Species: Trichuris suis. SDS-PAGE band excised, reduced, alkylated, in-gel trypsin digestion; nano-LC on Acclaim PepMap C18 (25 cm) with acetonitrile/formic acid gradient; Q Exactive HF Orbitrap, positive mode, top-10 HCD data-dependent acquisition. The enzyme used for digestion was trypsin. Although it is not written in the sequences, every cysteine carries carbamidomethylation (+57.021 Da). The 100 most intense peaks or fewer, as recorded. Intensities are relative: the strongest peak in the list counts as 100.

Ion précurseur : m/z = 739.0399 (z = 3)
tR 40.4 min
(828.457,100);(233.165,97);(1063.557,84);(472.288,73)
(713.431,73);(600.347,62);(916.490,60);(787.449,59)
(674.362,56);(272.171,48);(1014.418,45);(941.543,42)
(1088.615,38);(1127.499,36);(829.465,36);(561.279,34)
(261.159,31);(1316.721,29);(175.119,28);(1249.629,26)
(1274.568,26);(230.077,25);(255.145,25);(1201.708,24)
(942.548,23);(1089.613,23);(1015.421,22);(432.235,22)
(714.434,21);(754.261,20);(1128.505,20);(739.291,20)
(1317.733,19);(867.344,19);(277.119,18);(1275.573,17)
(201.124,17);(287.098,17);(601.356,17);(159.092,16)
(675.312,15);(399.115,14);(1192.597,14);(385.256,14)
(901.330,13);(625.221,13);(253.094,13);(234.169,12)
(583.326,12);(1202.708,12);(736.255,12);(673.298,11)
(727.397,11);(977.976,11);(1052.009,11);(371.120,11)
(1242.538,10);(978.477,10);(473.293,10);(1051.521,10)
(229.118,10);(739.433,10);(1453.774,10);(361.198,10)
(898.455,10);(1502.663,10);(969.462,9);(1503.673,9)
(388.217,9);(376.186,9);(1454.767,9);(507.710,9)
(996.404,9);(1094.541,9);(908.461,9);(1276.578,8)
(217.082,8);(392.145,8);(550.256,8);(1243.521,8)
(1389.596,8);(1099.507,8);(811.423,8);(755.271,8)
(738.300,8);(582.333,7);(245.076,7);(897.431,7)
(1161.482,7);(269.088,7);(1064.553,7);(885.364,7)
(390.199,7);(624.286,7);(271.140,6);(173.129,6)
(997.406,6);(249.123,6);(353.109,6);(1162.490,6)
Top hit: LFEDEQHDLFIDLQSLPR
Assignment confidence: near certain, 99%
Other possibilities: none in contention
Modifications: none; Elemental formula: C100H151N25O32; Calculated mass: 2214.0957 Da; Share of listed intensity explained: 61%; Cleavages seen: 15 of 17; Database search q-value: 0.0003; Protein match: Dynamin family protein (M513_10389, A0A085LUW3); Residues: 270-287
Fragment ions: y1 at 175.119, y2 at 272.171, y3 at 385.256, y4 at 472.288, y5 at 600.347, y6 at 713.431, y7 at 828.457, y8 at 941.543, y9 at 1088.615, y11 at 1316.721, y12 at 1453.774, y12²⁺ at 727.397, y16²⁺ at 977.976, y17²⁺ at 1051.521, b2 at 261.159, b3 at 390.199, b8 at 1014.418, b8²⁺ at 507.710, b9 at 1127.499, b10 at 1274.568, y2-NH3 at 255.145, y5-H2O at 582.333, y5-NH3 at 583.326, y7-NH3 at 811.423, y16-NH3²⁺ at 969.462, b8-H2O at 996.404, a2 at 233.165, a9 at 1099.507, SL-CO internal at 173.129, SL internal at 201.124, ED-CO internal at 217.082, DL internal at 229.118, ED internal at 245.076, FE-CO internal at 249.123, HD internal at 253.094, FE internal at 277.119, DLF internal at 376.186, FED internal at 392.145, a2 isotope at 234.169, y4 isotope at 473.293, y5 isotope at 601.356, y6 isotope at 714.434, y7 isotope at 829.465, y8 isotope at 942.548, y16²⁺ isotope at 978.477, b8-H2O isotope at 997.406, b8 isotope at 1015.421, y9 isotope at 1089.613, b9 isotope at 1128.505, b10 isotope at 1275.573, b10 2nd isotope at 1276.578, y11 isotope at 1317.733, y12 isotope at 1454.767